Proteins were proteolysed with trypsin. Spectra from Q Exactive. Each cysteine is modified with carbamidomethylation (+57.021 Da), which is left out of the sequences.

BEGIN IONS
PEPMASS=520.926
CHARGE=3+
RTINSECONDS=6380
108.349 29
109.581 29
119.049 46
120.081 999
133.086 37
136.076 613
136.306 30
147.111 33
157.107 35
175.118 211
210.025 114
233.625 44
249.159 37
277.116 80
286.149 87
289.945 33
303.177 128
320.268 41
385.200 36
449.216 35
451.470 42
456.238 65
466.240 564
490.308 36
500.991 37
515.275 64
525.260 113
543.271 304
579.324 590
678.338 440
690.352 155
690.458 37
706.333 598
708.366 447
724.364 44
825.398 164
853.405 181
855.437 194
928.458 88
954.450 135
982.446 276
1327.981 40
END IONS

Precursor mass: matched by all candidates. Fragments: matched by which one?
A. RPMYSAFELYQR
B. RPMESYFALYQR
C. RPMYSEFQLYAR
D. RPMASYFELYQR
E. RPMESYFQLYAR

D, namely RPMASYFELYQR. Matched b and y ions per candidate: 11 for A, 7 for B, 2 for C, 13 for D and 2 for E.

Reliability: 99%
Ions assigned:
  120.081 immonium F
  136.076 immonium Y
  706.333 b6
  579.324 y4
  466.240 y3
  708.366 y5
  678.338 a6
  543.271 b5
  982.446 b8
  175.118 y1
  855.437 y6
  853.405 b7
  690.352 y5-H2O
  954.450 a8
  303.177 y2
  525.260 b5-H2O
  286.149 y2-NH3
  277.116 FE internal
  456.238 b4
  515.275 a5
  233.625 y3(2+)
  385.200 b3
  157.107 y1-H2O
  449.216 y3-NH3